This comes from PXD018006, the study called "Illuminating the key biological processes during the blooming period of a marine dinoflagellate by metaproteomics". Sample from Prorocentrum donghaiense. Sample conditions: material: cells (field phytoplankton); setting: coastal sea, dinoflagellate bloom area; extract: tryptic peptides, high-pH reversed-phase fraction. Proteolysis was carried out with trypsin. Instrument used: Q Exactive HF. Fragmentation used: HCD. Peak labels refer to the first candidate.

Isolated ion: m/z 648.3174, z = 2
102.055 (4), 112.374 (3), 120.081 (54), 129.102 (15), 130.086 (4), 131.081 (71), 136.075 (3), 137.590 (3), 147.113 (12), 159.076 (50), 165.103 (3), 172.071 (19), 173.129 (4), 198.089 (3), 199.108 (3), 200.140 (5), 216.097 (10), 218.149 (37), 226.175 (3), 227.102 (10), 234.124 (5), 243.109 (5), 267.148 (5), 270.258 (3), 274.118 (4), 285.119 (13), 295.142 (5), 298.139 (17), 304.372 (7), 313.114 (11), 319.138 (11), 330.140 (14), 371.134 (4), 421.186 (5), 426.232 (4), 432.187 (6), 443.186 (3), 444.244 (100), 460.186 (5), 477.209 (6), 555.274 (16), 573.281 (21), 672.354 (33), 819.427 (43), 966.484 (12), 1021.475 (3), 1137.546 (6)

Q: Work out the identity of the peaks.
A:
147.113 y1 +K
218.149 y2 +A
444.244 y4 +PE
573.281 y5 +E
672.354 y6 +V
819.427 y7 +F
966.484 y8 +F
1137.546 y10 +GN
159.076 b2 +SA
216.097 b3 +G
330.140 b4 +N
477.209 b5 +F
129.102 y1-H2O
130.086 y1-NH3
200.140 y2-H2O
426.232 y4-H2O
555.274 y5-H2O
198.089 b3-H2O
313.114 b4-NH3
460.186 b5-NH3
131.081 a2
172.071 int. GN
199.108 int. EP-CO
227.102 int. EP
243.109 int. AGN
267.148 int. FF-CO
295.142 int. FF
298.139 int. PEA
319.138 int. GNF
102.055 immonium E
120.081 immonium F

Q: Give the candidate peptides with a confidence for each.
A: SAGNFFVEPEAK, near certain, 99%

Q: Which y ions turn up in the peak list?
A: y1, y2, y4, y5, y6, y7, y8 and y10.